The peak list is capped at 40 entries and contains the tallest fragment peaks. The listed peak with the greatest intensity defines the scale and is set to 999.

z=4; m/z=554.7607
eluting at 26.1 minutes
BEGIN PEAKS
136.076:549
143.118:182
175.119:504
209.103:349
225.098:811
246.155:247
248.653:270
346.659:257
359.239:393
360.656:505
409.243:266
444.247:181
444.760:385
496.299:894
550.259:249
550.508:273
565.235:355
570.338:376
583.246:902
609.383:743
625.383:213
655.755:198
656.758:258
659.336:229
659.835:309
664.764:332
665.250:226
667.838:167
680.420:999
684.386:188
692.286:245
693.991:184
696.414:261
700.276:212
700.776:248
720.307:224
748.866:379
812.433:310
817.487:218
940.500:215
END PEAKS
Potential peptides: unidentified
Precursor neutral mass: 2215.014 Da

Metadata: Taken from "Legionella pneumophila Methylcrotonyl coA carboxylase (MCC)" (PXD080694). Species in the dataset: Legionella pneumophila subsp. pneumophila and Legionella pneumophila subsp. pneumophila str. Philadelphia 1. Experimental condition: strain: Philadelphia 1 (ATCC 33152); extract: StrepXT affinity purification, SDS-PAGE gel band. Protein digestion was performed with trypsin. Acquisition was done on Orbitrap Exploris 240.